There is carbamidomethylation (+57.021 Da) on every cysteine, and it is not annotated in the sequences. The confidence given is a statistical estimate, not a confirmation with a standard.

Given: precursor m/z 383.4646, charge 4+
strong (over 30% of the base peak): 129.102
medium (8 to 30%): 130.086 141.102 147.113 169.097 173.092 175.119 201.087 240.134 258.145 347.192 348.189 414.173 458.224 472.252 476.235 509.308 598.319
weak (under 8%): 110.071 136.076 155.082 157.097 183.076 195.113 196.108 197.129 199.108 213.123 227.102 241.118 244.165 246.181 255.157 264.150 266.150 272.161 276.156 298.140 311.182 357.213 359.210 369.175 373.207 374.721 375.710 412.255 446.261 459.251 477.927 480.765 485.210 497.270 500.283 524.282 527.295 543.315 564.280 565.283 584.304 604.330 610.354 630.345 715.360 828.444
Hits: {"VKEKEAELKEAEK": "99%"}
Theoretical neutral mass: 1529.8301 Da
Precursor error: -0.5 ppm
Intensity explained: 39%
Bonds covered: 9 of 12
Observed mass: 1529.829 Da
Order not shown by the fragments: K2-E3, K4-E5, A6-E7
Interpreted peaks:
129.102 → y1-H2O
147.113 → y1
130.086 → y1-NH3
258.145 → y2-H2O
476.235 → y4
458.224 → y4-H2O
347.192 → y3
604.330 → y5
477.927 → y12+++
359.210 → y6++
828.444 → y7-H2O
357.213 → b3
276.156 → y2
459.251 → y8++

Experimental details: Species: Homo sapiens. The sample: clinical group: histologically normal; time: adult; material: frontal cortex; extract: basic reversed-phase peptide fractionation; method: basic reversed-phase fractionation, LTQ Orbitrap Elite; fraction: 02. The peptides result from digestion with trypsin. How were the ions fragmented? By HCD.